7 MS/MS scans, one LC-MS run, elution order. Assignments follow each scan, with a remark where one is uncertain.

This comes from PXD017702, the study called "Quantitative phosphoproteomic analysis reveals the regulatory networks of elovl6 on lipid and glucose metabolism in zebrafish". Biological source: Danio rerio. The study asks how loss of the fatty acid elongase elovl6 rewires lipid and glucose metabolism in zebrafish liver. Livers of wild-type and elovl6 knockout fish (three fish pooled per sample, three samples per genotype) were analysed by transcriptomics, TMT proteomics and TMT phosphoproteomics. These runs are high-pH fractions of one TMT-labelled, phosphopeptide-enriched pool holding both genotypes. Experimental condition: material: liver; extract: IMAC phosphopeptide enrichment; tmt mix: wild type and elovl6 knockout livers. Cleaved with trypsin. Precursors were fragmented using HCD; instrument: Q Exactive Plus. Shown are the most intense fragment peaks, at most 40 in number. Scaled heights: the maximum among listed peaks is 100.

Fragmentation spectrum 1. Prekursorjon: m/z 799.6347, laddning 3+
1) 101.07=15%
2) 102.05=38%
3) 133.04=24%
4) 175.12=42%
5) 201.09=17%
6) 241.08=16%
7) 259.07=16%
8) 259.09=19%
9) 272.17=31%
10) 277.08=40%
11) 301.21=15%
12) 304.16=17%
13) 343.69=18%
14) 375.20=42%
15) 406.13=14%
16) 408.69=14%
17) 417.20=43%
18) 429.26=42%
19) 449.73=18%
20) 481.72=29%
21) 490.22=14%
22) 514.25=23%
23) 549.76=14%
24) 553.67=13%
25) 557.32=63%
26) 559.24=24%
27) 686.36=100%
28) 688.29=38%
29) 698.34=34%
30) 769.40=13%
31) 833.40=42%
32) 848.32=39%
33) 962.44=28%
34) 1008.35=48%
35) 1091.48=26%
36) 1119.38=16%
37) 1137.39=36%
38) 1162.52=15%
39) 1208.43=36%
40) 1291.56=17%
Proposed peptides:
1. (+229.16)-AQQEM(+15.99)EEAEC(+57.02)C(+57.02)ES(+79.97)DAER - almost certain, 99%
Calculated mass: 2395.8807 Da
Precursor mass error: +0.7 ppm
From protein: Bile salt export pump (abcb11b, A0A8M1RNN7)
Location: 679-695
Order not fixed by the main ion series: C10-S13
Annotation: 101.07 is immonium Q | 102.05 is immonium E | 133.04 is immonium C(cam) | 175.12 is y1 | 201.09 is internal EA | 241.08 is internal EE-H2O | 259.07 is internal EM(+15.99)-H2O | 259.09 is internal EE | 277.08 is internal EM(+15.99) | 301.21 is b1 | 304.16 is y2 | 375.20 is y3 | 406.13 is internal EM(+15.99)E | 429.26 is b2 | 490.22 is y4 | 553.67 is y8^2 | 557.32 is b3 | 559.24 is y5-H3PO4 | 686.36 is b4 | 688.29 is y6-H3PO4 | 769.40 is b5-CH4SO | 833.40 is b5 | 848.32 is y7-H3PO4 | 962.44 is b6 | 1008.35 is y8-H3PO4 | 1091.48 is b7 | 1137.39 is y9-H3PO4 | 1162.52 is b8 | 1208.43 is y10-H3PO4 | 1291.56 is b9

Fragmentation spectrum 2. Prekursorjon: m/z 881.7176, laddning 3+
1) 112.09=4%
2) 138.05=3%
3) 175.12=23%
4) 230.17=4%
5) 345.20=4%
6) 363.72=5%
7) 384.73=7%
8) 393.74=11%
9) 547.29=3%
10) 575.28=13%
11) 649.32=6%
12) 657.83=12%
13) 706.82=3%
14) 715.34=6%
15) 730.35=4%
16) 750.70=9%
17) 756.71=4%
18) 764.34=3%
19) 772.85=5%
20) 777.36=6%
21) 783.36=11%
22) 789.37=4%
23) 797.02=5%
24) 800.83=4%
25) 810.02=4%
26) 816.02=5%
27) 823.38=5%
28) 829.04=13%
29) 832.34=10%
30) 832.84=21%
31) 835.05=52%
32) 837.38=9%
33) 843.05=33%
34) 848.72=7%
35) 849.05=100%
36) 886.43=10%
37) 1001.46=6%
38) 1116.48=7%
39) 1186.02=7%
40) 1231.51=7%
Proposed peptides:
1. (+229.16)-DTEPVDDDDQS(+79.97)SEDLREGRR - about even, 50%
2. (+229.16)-DTEPVDDDDQSS(+79.97)EDLREGRR - about even, 40%
The doubt is over which residue is modified.
From protein: Menin (men1, Q9IAA9)
Location: 460-479
Annotation (first sequence): 112.09 is immonium R-NH3 | 175.12 is y1 | 230.17 is whole tag | 345.20 is b1 | 384.73 is y6-H2O^2 | 393.74 is y6^2 | 547.29 is a3 | 575.28 is b3 | 657.83 is y11-H3PO4^2 | 706.82 is y11^2 | 715.34 is y12-H3PO4^2 | 772.85 is y13-H3PO4^2 | 849.05 is parent-H3PO4^3 | 886.43 is b6 | 1001.46 is b7 | 1116.48 is b8 | 1186.02 is b19-H3PO4^2 | 1231.51 is b9

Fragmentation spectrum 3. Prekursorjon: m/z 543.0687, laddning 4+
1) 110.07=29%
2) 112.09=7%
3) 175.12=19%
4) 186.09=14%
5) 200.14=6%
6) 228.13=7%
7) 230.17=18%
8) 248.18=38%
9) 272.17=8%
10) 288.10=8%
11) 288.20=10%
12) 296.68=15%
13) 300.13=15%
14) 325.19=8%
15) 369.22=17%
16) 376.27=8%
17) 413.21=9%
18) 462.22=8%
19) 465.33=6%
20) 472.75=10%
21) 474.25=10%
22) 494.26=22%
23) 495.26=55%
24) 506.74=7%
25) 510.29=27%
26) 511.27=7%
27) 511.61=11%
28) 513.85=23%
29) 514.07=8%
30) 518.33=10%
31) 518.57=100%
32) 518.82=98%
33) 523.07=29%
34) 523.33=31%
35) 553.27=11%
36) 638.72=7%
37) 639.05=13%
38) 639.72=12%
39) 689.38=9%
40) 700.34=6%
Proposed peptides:
1. (+229.16)-RHS(+79.97)GPPTTPPVK(+229.16)K(+229.16) - almost certain, 98%
Calculated mass: 2168.2440 Da
Precursor mass error: +0.8 ppm
From protein: Paired amphipathic helix protein Sin3a (sin3ab, A0A8M3B4C3)
Location: 432-444
Order not fixed by the main ion series: R1-H2, S3-T8, P10-K12
Annotation: 110.07 is immonium H | 112.09 is immonium R-NH3 | 230.17 is whole tag | 296.68 is b3-H3PO4^2 | 325.19 is b4-H3PO4^2 | 376.27 is y1 | 462.22 is b6-H2O^2 | 465.33 is y4^2 | 494.26 is internal PPTTP | 513.85 is y5^2 | 518.57 is parent-H3PO4^4 | 518.82 is parent-H3PO4^4 M+1 | 523.33 is b2

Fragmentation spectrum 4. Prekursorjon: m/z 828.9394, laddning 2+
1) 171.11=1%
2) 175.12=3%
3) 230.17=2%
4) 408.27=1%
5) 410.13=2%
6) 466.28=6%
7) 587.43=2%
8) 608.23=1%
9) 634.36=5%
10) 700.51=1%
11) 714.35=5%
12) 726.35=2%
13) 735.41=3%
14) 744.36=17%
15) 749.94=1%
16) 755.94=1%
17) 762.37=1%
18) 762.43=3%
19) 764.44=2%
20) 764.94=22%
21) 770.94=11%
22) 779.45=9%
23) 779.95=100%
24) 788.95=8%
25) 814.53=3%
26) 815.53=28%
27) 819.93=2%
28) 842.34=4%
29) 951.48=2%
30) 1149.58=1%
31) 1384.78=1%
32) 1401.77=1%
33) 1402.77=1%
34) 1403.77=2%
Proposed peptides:
1. (+229.16)-K(+229.16)LDPTQS(+79.97)SSR - less likely, 30%
2. (+229.16)-K(+229.16)LDPTQSS(+79.97)SR - less likely, 25%
3. (+229.16)-K(+229.16)LDPTQSSS(+79.97)R - less likely, 20%
4. (+229.16)-K(+229.16)LDPT(+79.97)QSSSR - less likely, 15%
The doubt is over which residue is modified.
From protein: Spectrin alpha chain, non-erythrocytic 1 (sptan1, A0A8M9PQF2)
Location: 1023-1032
Annotation (first sequence): 175.12 is y1 | 230.17 is whole tag | 587.43 is b1 | 700.51 is b2 | 744.36 is y7-H3PO4 | 779.95 is parent-H3PO4^2 | 815.53 is b3 | 819.93 is parent-H2O^2 | 842.34 is y7 | 1384.78 is b9-H3PO4

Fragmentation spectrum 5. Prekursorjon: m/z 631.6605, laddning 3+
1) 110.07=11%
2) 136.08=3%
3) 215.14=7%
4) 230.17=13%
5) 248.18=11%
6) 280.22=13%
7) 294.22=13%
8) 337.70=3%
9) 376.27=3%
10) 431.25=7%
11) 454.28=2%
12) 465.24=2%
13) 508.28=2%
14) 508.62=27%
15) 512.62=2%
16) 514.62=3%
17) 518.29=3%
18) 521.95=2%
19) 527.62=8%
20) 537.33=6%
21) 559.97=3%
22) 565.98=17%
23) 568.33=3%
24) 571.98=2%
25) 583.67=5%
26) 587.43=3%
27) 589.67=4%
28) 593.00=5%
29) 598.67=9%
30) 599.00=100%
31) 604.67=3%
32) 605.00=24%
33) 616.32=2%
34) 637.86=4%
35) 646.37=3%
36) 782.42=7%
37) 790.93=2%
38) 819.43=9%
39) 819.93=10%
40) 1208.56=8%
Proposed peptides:
1. (+229.16)-K(+229.16)PSNSYRYS(+79.97)GPV - highly likely, 85%
Calculated mass: 1891.9599 Da
Precursor mass error: -0.1 ppm
From protein: Phospholipid phosphatase 2b (plpp2b, A0A8M1PDR3)
Location: 265-276
Order not fixed by the main ion series: P2-Y6, R7-G10, P11-V12
Annotation: 136.08 is immonium Y | 215.14 is y2 | 230.17 is whole tag | 294.22 is b1^2 | 568.33 is b6^2 | 587.43 is b1 | 599.00 is parent-H3PO4^3 | 637.86 is b7-NH3^2 | 790.93 is b10-H3PO4^2 | 1208.56 is y11-H3PO4

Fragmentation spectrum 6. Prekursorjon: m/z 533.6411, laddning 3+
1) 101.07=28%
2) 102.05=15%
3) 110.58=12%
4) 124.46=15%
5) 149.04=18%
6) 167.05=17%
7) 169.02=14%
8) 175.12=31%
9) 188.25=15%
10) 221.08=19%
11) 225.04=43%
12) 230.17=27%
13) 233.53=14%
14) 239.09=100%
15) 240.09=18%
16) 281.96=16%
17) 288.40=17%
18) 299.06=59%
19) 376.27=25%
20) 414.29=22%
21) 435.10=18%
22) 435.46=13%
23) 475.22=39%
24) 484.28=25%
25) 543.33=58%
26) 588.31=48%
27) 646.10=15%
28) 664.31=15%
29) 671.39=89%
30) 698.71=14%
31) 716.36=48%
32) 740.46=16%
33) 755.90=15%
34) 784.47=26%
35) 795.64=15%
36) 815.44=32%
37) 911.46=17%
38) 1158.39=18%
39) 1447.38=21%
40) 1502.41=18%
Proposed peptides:
1. (+229.16)-ALEQIVQIANDR - almost certain, 99%
Calculated mass: 1597.8991 Da
Precursor mass error: +1.5 ppm
From protein: Interferon-induced protein 44 (ifi44a8, A0A8M1PZX7)
Location: 279-290
Order not fixed by the main ion series: A1-L2, A9-D11
Annotation: 101.07 is immonium Q | 102.05 is immonium E | 175.12 is y1 | 230.17 is whole tag | 414.29 is b2 | 475.22 is y4 | 543.33 is b3 | 588.31 is y5 | 671.39 is b4 | 716.36 is y6 | 784.47 is b5 | 815.44 is y7

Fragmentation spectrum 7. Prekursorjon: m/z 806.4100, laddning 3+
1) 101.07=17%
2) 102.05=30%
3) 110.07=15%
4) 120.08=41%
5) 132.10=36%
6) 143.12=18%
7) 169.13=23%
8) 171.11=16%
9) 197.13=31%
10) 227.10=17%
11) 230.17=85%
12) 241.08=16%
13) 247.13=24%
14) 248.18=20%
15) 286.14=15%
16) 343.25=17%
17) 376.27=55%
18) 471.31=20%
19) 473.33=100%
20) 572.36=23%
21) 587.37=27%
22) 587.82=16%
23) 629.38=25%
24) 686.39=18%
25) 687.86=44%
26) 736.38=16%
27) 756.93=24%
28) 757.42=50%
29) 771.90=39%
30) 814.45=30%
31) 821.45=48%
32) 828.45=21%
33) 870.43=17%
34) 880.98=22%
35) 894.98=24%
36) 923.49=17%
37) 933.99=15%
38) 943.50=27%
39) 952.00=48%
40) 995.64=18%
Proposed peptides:
1. (+229.16)-IGATGGQES(+79.97)GSK(+229.16)QFGGIGDI - about even, 50%
2. (+229.16)-IGATGGQESGS(+79.97)K(+229.16)QFGGIGDI - about even, 50%
The doubt is over which residue is modified.
From protein: Fgg protein (fgg, Q7ZVG7)
Location: 412-431
Annotation (first sequence): 101.07 is immonium Q | 102.05 is immonium E | 120.08 is immonium F | 132.10 is y1 | 230.17 is whole tag | 247.13 is y2 | 286.14 is y3-H2O | 343.25 is b1 | 471.31 is b3 | 572.36 is b4 | 629.38 is b5 | 757.42 is b12-H3PO4^2 | 814.45 is b7 | 821.45 is b13-H3PO4^2 | 870.43 is b13^2 | 894.98 is b14-H3PO4^2 | 923.49 is b15-H3PO4^2 | 943.50 is b8 | 952.00 is b16-H3PO4^2